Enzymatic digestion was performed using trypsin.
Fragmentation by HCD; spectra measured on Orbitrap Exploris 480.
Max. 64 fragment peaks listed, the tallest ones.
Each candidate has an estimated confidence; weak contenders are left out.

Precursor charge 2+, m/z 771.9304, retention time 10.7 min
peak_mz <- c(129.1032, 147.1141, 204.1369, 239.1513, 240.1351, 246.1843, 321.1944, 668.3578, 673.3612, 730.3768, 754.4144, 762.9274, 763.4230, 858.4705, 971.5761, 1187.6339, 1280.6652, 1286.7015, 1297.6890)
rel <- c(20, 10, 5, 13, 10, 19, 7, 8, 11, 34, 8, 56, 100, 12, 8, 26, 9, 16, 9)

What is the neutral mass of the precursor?
Subtract 1.00728 from the m/z and multiply the result by 2: 1541.846 Da.

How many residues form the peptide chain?
Peptide length = 14 residues.

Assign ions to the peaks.
147.11: y1 +K | 246.18: y2 +V | 673.36: y6 | 730.38: y7 +G | 858.47: y8 +K | 971.58: y9 +L | 1187.63: y11 +SE | 1286.70: y12 +V | 1297.69: b12 | 129.10: y1-H2O | 239.15: b2-H2O | 240.14: b2-NH3 | 668.36: b6-NH3 | 1280.67: b12-NH3 | 762.93: parent-H2O²⁺ | 763.42: parent-NH3²⁺

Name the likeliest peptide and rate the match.
QKVSELKGPQSDVK
Confidence in the match: 0.99